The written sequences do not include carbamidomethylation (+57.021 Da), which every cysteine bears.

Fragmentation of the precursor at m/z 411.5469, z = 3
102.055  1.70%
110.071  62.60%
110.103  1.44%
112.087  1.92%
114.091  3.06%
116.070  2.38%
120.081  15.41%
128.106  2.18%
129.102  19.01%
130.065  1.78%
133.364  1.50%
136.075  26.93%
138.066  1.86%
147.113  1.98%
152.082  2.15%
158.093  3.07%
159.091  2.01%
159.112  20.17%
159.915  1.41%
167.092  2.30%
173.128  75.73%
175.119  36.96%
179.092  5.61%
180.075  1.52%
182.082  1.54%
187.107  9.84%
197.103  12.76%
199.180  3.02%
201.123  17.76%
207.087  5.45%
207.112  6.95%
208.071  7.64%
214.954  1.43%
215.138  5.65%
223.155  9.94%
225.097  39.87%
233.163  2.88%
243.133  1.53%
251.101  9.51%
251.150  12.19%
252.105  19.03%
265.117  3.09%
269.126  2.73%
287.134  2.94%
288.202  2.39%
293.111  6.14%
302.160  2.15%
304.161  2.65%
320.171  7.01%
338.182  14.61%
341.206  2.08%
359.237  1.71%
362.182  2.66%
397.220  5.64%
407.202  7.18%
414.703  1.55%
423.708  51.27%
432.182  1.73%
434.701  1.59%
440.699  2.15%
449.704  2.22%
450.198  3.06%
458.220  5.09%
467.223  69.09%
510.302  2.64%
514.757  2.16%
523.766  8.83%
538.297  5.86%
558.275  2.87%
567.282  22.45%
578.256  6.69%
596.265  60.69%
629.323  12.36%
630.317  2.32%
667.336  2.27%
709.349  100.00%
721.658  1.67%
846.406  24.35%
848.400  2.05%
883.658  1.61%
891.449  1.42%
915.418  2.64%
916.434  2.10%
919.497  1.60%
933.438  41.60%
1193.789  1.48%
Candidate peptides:
  VSLSHLEYER | 99%
Modifications: none
Molecular formula: C54H85N15O18
Calculated mass: 1231.6197 Da
Cleavages seen: 9 of 9
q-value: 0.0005
Protein's organism: Riptortus pedestris
Precursor neutral mass: 1231.619 Da
Order taken from the database: none
Peaks accounted for: imm. E (102.06), imm. H (110.07), imm. R-NH3 (112.09), imm. Y (136.08), y1-NH3 (158.09), a2 (159.11), int. SL-CO (173.13), y1 (175.12), b2 (187.11), int. SH-CO (197.10), int. SL (201.12), int. SH-H2O (207.09), int. LE-CO (215.14), int. HL-CO (223.16), int. SH (225.10), int. LE (243.13), int. HL (251.15), int. EY-CO (265.12), y2-NH3 (287.13), int. EY (293.11), y2 (304.16), int. LSH-H2O (320.17), int. LSH (338.18), y6-H2O++ (414.70), y6++ (423.71), y3-NH3 (450.20), y7-H2O++ (458.22), y3 (467.22), y8-H2O++ (514.76), y8++ (523.77), y9-H2O++ (558.28), y9++ (567.28), y4-H2O (578.26), y4 (596.27), y5 (709.35), y6 (846.41), y7 (933.44)

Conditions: The digesting enzyme was trypsin. Instrument | Q Exactive.